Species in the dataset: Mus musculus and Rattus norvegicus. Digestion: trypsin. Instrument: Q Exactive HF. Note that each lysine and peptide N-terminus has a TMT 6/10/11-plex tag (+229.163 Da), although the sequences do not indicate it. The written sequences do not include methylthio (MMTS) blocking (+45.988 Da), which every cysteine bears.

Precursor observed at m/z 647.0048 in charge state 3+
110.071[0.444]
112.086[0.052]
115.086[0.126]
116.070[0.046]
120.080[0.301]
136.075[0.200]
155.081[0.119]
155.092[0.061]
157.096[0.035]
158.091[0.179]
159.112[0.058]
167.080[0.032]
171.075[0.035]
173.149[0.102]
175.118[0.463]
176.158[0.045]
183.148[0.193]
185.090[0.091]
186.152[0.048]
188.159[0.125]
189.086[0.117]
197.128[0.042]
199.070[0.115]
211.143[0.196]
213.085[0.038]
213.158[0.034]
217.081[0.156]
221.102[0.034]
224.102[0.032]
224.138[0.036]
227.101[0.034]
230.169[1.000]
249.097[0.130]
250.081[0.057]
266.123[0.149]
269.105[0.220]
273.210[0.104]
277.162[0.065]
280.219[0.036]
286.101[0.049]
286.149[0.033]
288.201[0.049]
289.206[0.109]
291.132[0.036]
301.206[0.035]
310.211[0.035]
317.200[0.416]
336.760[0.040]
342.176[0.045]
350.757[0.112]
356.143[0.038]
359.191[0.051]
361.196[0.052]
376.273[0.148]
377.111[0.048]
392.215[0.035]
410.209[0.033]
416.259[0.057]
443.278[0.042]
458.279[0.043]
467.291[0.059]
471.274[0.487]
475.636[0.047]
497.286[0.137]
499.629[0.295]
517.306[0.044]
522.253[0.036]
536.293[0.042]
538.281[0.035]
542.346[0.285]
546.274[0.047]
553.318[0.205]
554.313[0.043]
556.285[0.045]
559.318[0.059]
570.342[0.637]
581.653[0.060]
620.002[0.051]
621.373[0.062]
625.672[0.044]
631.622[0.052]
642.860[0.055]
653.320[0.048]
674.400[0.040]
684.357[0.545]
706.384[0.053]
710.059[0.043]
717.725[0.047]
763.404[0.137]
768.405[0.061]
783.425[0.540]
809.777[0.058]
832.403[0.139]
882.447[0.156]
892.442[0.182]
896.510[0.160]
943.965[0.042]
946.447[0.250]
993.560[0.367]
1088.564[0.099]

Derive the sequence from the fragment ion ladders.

A neutral mass of 1937.993 Da follows from the precursor at m/z 647.0048 with charge 3+.

y ions read from the C-terminal end; the starting point is water plus a proton (19.018):
y1 175.118: +156.100 = R
y2 288.201: +113.083 = L/I
y3 416.259: +128.058 = Q
y4 553.318: +137.059 = H
y5 684.357: +131.039 = M
y6 783.425: +99.068 = V
y7 896.510: +113.085 = L/I
y8 993.560: +97.050 = P
From the last y ion up to MH+: 945.44 = an unresolved gap

We read the b series from the N-terminus, starting from a proton (1.007):
b1 317.200: +316.193 = S with the terminal +229.16
b3 471.274: +154.074 = possibly G + P (order not shown)
b4 570.342: +99.068 = V
b6 832.403: +262.061 = possibly C(+45.99) + L/I, or D + M(+15.99), or M + M (order not shown)
b7 946.447: +114.044 = N

Reading, N- to C-terminus: S<gap 154.074>V<gap 262.061>NPLVMHQLR (unresolved stretches are given as masses). L stands for leucine or isoleucine, which have the same mass.

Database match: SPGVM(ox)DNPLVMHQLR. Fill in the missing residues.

154.074 Da is PG, whose residues add up to 154.074.
262.061 Da is M(ox)D, whose residues add up to 262.062.
Total: 1938.002 Da calculated, 1937.993 Da from the precursor.

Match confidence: firm, 99%
Assigned peaks: H immonium = 110.071 | R-NH3 immonium = 112.086 | PG internal = 155.081 | GV internal = 157.096 | y1-NH3 = 158.091 | y1 = 175.118 | PL-CO internal = 183.148 | PL internal = 211.143 | LV internal = 213.158 | cleaved tag = 230.169 | HQ internal = 266.123 | MH internal = 269.105 | y4++ = 277.162 | y2 = 288.201 | a1 = 289.206 | PLV internal = 310.211 | b1 = 317.200 | M(ox)DN internal = 377.111 | y6++ = 392.215 | y3 = 416.259 | a3 = 443.278 | b3 = 471.274 | y8++ = 497.286 | y4-NH3 = 536.293 | a4 = 542.346 | y4 = 553.318 | b4 = 570.342 | prec-CH4SO+++ = 625.672 | y5 = 684.357 | b6-CH4SO = 768.405 | y6 = 783.425 | b6 = 832.403 | b7-CH4SO = 882.447 | y7 = 896.510 | b7 = 946.447 | y8 = 993.560